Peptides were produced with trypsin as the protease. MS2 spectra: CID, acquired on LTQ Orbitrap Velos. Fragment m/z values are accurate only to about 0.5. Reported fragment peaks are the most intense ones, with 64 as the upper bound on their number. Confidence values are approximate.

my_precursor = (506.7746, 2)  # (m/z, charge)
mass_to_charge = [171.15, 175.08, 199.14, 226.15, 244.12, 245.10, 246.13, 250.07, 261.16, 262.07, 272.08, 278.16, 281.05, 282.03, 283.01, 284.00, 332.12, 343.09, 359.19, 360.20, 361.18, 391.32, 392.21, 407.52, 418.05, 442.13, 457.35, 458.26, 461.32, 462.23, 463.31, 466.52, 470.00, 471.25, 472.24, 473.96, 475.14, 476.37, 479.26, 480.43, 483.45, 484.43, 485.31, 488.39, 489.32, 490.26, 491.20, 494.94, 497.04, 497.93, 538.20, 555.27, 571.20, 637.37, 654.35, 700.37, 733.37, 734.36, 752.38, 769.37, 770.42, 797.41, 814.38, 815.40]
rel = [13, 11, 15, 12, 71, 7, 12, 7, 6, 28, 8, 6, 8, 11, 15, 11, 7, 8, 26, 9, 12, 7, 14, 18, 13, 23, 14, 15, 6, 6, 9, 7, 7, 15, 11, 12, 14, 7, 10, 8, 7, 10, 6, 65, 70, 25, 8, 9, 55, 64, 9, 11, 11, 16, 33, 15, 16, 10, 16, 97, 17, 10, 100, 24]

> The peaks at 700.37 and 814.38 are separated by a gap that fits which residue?
Subtraction gives 114.01, which matches the residue mass of asparagine (N) (114.04).

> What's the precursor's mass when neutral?
1011.535 Da, the result of (m/z minus 1.00728) times 2.

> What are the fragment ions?
244.12 = y2 +PK, 359.19 = y3 +D, 458.26 = y4 +V, 700.37 = y6 +NQ, 814.38 = y7 +N, 457.35 = y8²⁺ +V, 199.14 = b2 +VV, 555.27 = b5 +NNQ, 654.35 = b6 +V, 769.37 = b7 +D, 226.15 = y2-H2O, 797.41 = y7-NH3, 637.37 = b6-NH3, 752.38 = b7-NH3, 171.15 = a2, 497.93 = parent-H2O²⁺, 360.20 = y3 isotope, 770.42 = b7 isotope, 815.40 = y7 isotope

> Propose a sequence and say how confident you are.
VVNNQVDPK [0.99]

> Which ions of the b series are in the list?
b2, b5, b6 and b7.

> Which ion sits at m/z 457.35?
The ion at m/z 457.35 is y8²⁺, corresponding to the last 8 residues (VNNQVDPK), charge 2+.